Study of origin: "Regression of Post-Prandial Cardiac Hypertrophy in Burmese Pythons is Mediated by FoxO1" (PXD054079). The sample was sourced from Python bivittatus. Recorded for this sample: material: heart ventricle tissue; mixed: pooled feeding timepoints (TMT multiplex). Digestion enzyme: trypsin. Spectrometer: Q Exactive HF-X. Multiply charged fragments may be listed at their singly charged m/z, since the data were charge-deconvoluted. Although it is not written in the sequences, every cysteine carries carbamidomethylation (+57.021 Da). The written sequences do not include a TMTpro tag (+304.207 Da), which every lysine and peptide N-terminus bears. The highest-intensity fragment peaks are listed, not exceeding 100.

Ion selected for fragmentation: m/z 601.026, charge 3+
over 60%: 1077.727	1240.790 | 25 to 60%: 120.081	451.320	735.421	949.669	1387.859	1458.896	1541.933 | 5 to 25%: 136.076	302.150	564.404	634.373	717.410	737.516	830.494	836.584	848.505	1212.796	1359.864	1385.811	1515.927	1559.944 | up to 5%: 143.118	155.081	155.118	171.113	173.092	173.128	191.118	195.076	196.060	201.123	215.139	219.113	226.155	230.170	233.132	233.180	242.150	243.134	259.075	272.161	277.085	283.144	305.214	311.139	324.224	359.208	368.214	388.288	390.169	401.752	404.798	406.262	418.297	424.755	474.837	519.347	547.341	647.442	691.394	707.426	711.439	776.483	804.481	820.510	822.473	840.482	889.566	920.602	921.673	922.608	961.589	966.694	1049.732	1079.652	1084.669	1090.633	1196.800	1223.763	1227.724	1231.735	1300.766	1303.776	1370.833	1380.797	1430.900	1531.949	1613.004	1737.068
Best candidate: TIDTIIEM(+15.99)IK
Probability correct: 0.99
Other possibilities: -
Formula: C68[13C]14H143N13[15N]4O24S
Calculated mass: 1800.0564 Da
Intensity explained: 21%
Bonds covered: 9 of 9
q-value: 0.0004
Protein match: Collagen alpha-1(VI) chain (COL6A1, A0A9F2R3C1)
Location: 230-239
Peak labels:
- cleaved tag, 305.214
- b_1, 406.262
- y_1, 451.320
- b_2, 519.347
- y_2, 564.404
- b_3, 634.373
- y_3-CH4SO, 647.442
- a_4, 707.426
- y_3, 711.439
- b_4-H2O, 717.410
- b_4, 735.421
- y_4-CH4SO, 776.483
- a_5, 820.510
- y_4-H2O, 822.473
- b_5-H2O, 830.494
- y_4, 840.482
- b_5, 848.505
- y_5-CH4SO, 889.566
- b_6, 961.589
- b_7, 1090.633